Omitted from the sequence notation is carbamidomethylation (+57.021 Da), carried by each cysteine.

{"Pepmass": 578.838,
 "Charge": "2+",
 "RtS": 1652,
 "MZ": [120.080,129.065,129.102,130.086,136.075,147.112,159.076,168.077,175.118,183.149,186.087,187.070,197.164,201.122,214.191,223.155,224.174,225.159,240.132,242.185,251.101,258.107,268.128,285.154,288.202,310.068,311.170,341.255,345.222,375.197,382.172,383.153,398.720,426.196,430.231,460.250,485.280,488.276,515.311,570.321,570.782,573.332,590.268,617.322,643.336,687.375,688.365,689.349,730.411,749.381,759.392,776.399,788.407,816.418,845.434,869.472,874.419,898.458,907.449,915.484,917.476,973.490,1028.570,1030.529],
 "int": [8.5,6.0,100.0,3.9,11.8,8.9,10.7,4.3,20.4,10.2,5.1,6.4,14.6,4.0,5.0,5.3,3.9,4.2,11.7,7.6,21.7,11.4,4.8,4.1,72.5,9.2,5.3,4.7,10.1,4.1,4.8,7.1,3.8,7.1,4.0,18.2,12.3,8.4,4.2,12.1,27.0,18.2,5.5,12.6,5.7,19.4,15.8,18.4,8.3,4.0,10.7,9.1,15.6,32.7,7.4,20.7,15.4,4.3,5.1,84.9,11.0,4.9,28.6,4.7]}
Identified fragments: y1+ = 175.118 | y2+ = 288.202 | y4+ = 460.250 | y5+ = 573.332 | y6+ = 687.375 | y7+ = 816.418 | y8+ = 915.484 | y9+ = 1028.570 | b2+ = 242.185 | b3+ = 341.255 | b8+ = 869.472 | y8-NH3+ = 898.458 | b2-H2O+ = 224.174 | b2-NH3+ = 225.159 | a2+ = 214.191 | precursor-NH3++ = 570.321 | int. NIG = 285.154
Possible sequences:
  KIVENIGDLR [0.99]
Modified residues: none; Chemical formula: C50H89N15O16; Calculated monoisotopic mass: 1155.6612 Da; Matched intensity: 41%; Bond coverage: 8 of 9; Protein: E3 ubiquitin-protein ligase hecd-1 (hecd-1, V6CLA2); Residues: 531-540; Taxon: Caenorhabditis elegans; Order taken from the database: G7-D8

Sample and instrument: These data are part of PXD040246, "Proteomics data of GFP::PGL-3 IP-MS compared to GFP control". Sample species: Caenorhabditis elegans. Enzyme: trypsin. Mass spectrometer Orbitrap Exploris 480, fragmentation HCD.